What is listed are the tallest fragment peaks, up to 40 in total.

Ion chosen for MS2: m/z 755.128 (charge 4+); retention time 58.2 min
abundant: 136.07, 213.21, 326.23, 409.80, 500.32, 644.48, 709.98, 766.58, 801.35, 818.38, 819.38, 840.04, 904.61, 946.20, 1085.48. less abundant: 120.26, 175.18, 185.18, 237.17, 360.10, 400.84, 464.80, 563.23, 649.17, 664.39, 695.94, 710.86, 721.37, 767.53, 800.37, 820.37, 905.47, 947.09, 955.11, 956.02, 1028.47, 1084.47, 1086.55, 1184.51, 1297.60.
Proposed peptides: {"LVHNGNPNRTLAMIFETYQPGTTTGER": "99%"}
PTMs: none
Elemental formula: C130H205N39O42S
Calculated monoisotopic mass: 3016.4825 Da
Bond coverage: 12 of 26
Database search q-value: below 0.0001
Neutral mass: 3016.483 Da
Fragment assignments: 120.26 is immonium F, 136.07 is immonium Y, 175.18 is y1, 185.18 is a2, 213.21 is b2, 409.80 is y8^2, 563.23 is y5, 644.48 is b12^2, 664.39 is y6, 709.98 is b13^2, 721.37 is y7, 766.58 is b14^2, 800.37 is y14^2 or y8-18, 801.35 is y8-17, 818.38 is y8, 819.38 is y8 M+1, 840.04 is b15^2, 904.61 is b16^2, 946.20 is y9 or b17-18^2, 955.11 is b17^2, 1028.47 is b18-17^2, 1085.48 is b10-18

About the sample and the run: The digestion used trypsin. Instrument = Orbitrap Fusion; fragmentation = HCD. Expect fragment mass errors of up to 0.5 m/z.